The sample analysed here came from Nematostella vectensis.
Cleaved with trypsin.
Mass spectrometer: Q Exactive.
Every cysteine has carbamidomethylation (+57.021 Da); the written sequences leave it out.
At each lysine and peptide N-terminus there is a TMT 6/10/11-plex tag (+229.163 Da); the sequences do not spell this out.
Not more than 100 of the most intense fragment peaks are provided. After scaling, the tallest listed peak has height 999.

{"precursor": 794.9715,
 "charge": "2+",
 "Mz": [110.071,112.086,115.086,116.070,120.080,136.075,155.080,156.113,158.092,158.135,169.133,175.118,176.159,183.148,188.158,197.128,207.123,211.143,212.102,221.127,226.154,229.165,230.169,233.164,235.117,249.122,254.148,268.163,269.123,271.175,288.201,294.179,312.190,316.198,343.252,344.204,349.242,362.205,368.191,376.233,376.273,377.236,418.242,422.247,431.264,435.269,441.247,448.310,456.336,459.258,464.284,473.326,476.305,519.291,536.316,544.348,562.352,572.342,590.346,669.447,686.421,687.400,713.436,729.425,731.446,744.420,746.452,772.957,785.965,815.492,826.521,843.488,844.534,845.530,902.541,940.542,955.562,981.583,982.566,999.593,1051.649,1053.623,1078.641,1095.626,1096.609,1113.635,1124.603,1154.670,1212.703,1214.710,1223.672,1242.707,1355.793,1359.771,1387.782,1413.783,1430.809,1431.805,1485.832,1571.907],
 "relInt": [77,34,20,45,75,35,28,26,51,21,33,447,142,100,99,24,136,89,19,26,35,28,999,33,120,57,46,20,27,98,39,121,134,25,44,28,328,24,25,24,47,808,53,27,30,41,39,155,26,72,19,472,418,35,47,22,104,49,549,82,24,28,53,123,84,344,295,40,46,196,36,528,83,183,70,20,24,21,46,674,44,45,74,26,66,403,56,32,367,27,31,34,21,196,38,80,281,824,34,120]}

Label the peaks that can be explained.
175.12: y1, 288.20: y2, 435.27: y3, 536.32: y4, 746.45: y6, 902.54: y8, 999.59: y9, 1113.64: y10, 1212.70: y11, 377.24: b1, 476.31: b2, 590.35: b3, 687.40: b4, 744.42: b5, 843.49: b6, 940.54: b7, 1053.62: b8, 1154.67: b9, 158.09: y1-NH3, 271.18: y2-NH3, 418.24: y3-NH3, 519.29: y4-NH3, 729.43: y6-NH3, 981.58: y9-H2O, 982.57: y9-NH3, 1095.63: y10-H2O, 1096.61: y10-NH3, 572.34: b3-H2O, 349.24: a1, 448.31: a2, 562.35: a3, 815.49: a6, 785.97: parent-H2O++, 155.08: internal PG, 169.13: internal VP-CO, 183.15: internal PI-CO, 197.13: internal VP, 211.14: internal PI, 212.10: internal NP, 221.13: internal TF-CO, 249.12: internal TF, 254.15: internal PGV, 269.12: internal NPG, 294.18: internal PIT-H2O, 312.19: internal PIT, 362.21: internal ITF, 368.19: internal VNPG, 459.26: internal PITF, 464.28: internal PGVPI, 112.09: imm(R-NH3), 120.08: imm(F), 230.17: whole tag

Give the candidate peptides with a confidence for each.
FVNPGVPITFLR
Probability correct: 99%